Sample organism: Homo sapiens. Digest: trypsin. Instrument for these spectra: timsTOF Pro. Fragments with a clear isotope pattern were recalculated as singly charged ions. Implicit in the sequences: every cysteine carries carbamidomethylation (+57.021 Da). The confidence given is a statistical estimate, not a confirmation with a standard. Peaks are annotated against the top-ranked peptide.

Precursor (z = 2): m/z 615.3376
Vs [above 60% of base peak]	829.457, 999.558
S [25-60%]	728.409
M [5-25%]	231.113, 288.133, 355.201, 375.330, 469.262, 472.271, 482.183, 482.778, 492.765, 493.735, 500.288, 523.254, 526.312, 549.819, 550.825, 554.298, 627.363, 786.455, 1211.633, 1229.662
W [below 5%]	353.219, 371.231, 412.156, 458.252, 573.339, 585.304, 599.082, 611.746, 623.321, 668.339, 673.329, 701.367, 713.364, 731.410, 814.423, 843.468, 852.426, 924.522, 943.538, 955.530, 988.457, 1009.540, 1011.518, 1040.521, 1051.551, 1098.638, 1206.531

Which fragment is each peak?
526.312 = y4 | 627.363 = y5 | 728.409 = y6 | 829.457 = y7 | 999.558 = y9 | 500.288 = y9²⁺ | 1098.638 = y10 | 549.819 = y10²⁺ | 231.113 = b2 | 288.133 = b3 | 924.522 = y8-H2O | 585.304 = b6-H2O | 371.231 = internal VGLT

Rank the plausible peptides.
MVGLTTTHTLR
Probability correct: 0.99

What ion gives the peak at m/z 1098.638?
The peak at m/z 1098.638 is the ion y10, which here means the last 10 residues (VGLTTTHTLR), charge 1+.

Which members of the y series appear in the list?
y4, y5, y6, y7, y9 and y10.

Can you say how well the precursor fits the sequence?
By calculation the m/z is 615.3372, which means an error of +0.7 ppm.